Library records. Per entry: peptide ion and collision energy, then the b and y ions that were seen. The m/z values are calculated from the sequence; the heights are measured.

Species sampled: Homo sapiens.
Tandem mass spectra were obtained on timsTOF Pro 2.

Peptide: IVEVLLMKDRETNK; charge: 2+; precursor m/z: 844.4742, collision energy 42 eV
342.202 66 b3
362.203 71 y3
441.271 100 b4
554.355 57 b5
647.347 85 y5
667.439 49 b6
762.374 77 y6
890.469 48 y7
1021.510 85 y8
1041.601 38 b9
1134.594 98 y9
1197.702 50 b10
1247.678 50 y10
1346.746 63 y11
1475.789 37 y12

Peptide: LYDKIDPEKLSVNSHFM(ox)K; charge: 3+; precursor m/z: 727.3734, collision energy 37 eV
392.182 44 b3
520.277 48 b4
539.771 81 y9 2+
551.793 33 b9 2+
578.276 35 y4
603.819 22 y10 2+
608.335 30 b10 2+
633.361 62 b5
651.851 100 b11 2+
665.308 47 y5
748.388 31 b6
758.406 54 b13 2+
774.380 51 y13 2+
779.350 30 y6
870.452 31 b15 2+
878.419 42 y7
894.969 55 y15 2+
952.483 63 y16 2+
965.451 89 y8
974.483 33 b8
1078.535 36 y9

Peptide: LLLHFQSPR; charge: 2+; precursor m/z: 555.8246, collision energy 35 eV
340.259 32 b3
359.204 18 y3
477.318 25 b4
487.262 17 y4
624.387 22 b5
634.331 100 y5
752.445 22 b6
771.390 46 y6
839.477 29 b7
884.474 34 y7
997.558 22 y8

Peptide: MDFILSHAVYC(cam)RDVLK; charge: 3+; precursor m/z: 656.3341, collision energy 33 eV
247.075 23 b2
260.197 28 y2
394.143 23 b3
507.227 30 b4
562.300 22 y9 2+
620.311 27 b5
630.393 4 y5
630.830 34 y10 2+
674.346 100 y11 2+
730.888 74 y12 2+
787.430 36 y13 2+
790.424 41 y6
854.403 22 b14 2+
860.964 31 y14 2+
910.945 16 b15 2+
915.439 13 b8
918.477 49 y15 2+
953.487 49 y7
1014.508 19 b9
1052.556 18 y8
1123.593 9 y9
1260.652 25 y10

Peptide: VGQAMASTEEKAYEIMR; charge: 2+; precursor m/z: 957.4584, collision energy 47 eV
285.156 100 b3
419.243 40 y3
487.233 67 b5
548.286 81 y4
558.270 94 b6
711.349 56 y5
746.350 17 b8
782.387 71 y6
910.482 9 y7
1039.524 64 y8
1132.530 53 b11
1168.567 43 y9
1269.614 23 y10
1356.646 36 y11
1427.683 29 y12

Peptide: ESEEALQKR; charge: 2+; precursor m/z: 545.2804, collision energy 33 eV
303.214 23 y2
346.124 39 b3
431.272 71 y3
475.167 28 b4
544.357 47 y4
546.204 33 b5
615.394 100 y5
744.436 29 y6
873.479 35 y7

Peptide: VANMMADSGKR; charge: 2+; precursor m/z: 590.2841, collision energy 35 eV
285.156 93 b3
303.214 47 y2
416.196 68 b4
447.267 12 y4
562.294 68 y5
618.274 40 b6
633.331 75 y6
764.372 96 y7
895.412 100 y8
1009.455 93 y9
1080.492 61 y10